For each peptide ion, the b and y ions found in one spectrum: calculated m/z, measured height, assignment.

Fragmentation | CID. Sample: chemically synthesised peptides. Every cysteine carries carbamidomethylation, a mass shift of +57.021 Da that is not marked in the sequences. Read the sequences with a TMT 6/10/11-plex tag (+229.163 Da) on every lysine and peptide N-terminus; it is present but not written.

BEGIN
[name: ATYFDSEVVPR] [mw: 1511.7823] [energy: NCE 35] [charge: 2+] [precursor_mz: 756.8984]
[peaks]
272.172  70 (y2)
301.207  90 (b1)
371.240  30 (y3)
402.255  70 (b2)
470.309  260 (y4)
565.318  90 (b3)
599.351  30 (y5)
686.383  999 (y6)
712.387  100 (b4)
801.410  70 (y7)
827.414  929 (b5)
914.446  40 (b6)
948.479  110 (y8)
1043.488  290 (b7)
1111.542  110 (y9)
1142.557  180 (b8)
1212.589  180 (y10)
1241.625  190 (b9)
1338.678  30 (b10)
END

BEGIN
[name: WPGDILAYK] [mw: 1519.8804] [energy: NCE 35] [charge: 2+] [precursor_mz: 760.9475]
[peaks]
376.276  100 (y1)
416.250  450 (b1)
539.339  160 (y2)
553.326  30 (y8^2)
570.324  10 (b3)
610.376  180 (y3)
685.351  440 (b4)
723.460  130 (y4)
798.435  60 (b5)
836.544  430 (y5)
911.519  70 (b6)
951.571  30 (y6)
982.556  80 (b7)
1008.593  40 (y7)
1105.646  999 (y8)
1145.619  50 (b8)
END

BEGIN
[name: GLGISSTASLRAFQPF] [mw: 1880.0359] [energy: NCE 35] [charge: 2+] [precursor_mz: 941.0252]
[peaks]
263.139  10 (y2)
287.192  40 (b1)
400.276  100 (b2)
457.297  200 (b3)
569.306  20 (y10^2)
570.381  180 (b4)
609.303  20 (y5)
612.822  10 (y11^2)
636.877  150 (b11^2)
656.338  20 (y12^2)
657.413  130 (b5)
672.396  70 (b12^2)
712.880  30 (y13^2)
741.391  20 (y14^2)
744.445  80 (b6)
745.930  190 (b13^2)
765.404  90 (y6)
797.933  50 (y15^2)
809.959  999 (b14^2)
845.493  120 (b7)
858.486  470 (b15^2)
878.488  60 (y7)
916.530  140 (b8)
965.520  90 (y8)
1003.562  100 (b9)
1036.557  100 (y9)
1116.646  60 (b10)
1137.605  100 (y10)
1224.637  160 (y11)
1272.747  40 (b11)
1311.669  330 (y12)
1343.784  30 (b12)
1424.753  60 (y13)
1481.775  200 (y14)
1490.853  80 (b13)
1594.859  50 (y15)
1618.911  110 (b14)
END

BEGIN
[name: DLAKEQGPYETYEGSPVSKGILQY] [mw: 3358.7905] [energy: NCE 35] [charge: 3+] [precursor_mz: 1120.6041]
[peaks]
345.197  72 (b1)
443.792  36 (b4^2)
458.281  36 (b2)
508.313  72 (b5^2)
529.318  48 (b3)
572.342  144 (b6^2)
600.853  120 (b7^2)
617.374  60 (y9^2)
649.379  48 (b8^2)
730.911  132 (b9^2)
795.432  638 (b10^2)
835.454  24 (y13^2)
845.956  253 (b11^2)
886.576  120 (b4)
927.488  373 (b12^2)
950.587  120 (y6)
992.009  999 (b13^2)
1015.619  144 (b5)
1020.520  409 (b14^2)
1032.030  24 (y16^2)
1037.619  277 (y7)
1064.036  734 (b15^2)
1080.557  24 (y17^2)
1109.068  12 (y18^2)
1136.688  24 (y8)
1143.677  132 (b6)
1162.097  205 (b17^2)
1200.699  120 (b7)
1205.613  48 (b18^2)
1233.740  662 (y9)
1297.752  12 (b8)
1320.772  120 (y10)
1377.794  373 (y11)
1384.241  156 (b19^2)
1412.752  48 (b20^2)
1416.247  60 (y21^2)
1451.766  48 (y22^2)
1460.815  48 (b9)
1469.294  84 (b21^2)
1506.837  132 (y12)
1508.308  120 (y23^2)
1525.836  144 (b22^2)
1589.858  84 (b10)
1669.900  72 (y13)
1690.905  36 (b11)
1770.948  60 (y14)
1853.969  24 (b12)
1899.990  12 (y15)
1983.011  24 (b13)
END

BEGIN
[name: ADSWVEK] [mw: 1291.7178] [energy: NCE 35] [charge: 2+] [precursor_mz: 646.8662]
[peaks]
301.207  150 (b1)
376.276  430 (y1)
416.234  959 (b2)
503.266  200 (b3)
505.318  340 (y2)
604.387  330 (y3)
689.346  250 (b4)
788.414  280 (b5)
790.466  220 (y4)
877.498  999 (y5)
917.457  340 (b6)
992.525  220 (y6)
END

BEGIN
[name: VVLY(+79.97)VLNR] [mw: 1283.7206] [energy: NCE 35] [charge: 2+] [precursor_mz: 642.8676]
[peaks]
289.162  170 (y2)
329.239  569 (b1)
402.246  80 (y3)
428.307  380 (b2)
429.218  50 (y6^2)
501.314  70 (y4)
541.391  200 (b3)
744.344  170 (y5)
784.421  220 (b4)
857.428  380 (y6)
883.489  430 (b5)
956.497  999 (y7)
996.573  480 (b6)
1110.616  340 (b7)
END

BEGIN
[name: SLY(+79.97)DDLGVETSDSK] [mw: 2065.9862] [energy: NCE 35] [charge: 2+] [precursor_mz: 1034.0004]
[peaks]
317.202  20 (b1)
376.276  160 (y1)
430.286  70 (b2)
463.308  519 (y2)
578.335  40 (y3)
665.367  80 (y4)
673.316  40 (b3)
697.846  10 (y11^2)
766.414  180 (y5)
788.343  410 (b4)
819.361  20 (y12^2)
875.903  30 (y13^2)
895.457  260 (y6)
903.370  519 (b5)
994.525  999 (y7)
1016.454  849 (b6)
1051.547  200 (y8)
1073.475  90 (b7)
1164.631  480 (y9)
1172.544  220 (b8)
1279.658  390 (y10)
1301.586  140 (b9)
1394.685  60 (y11)
1402.634  20 (b10)
1489.666  20 (b11)
1604.693  290 (b12)
1637.714  20 (y12)
1691.725  30 (b13)
1750.799  20 (y13)
END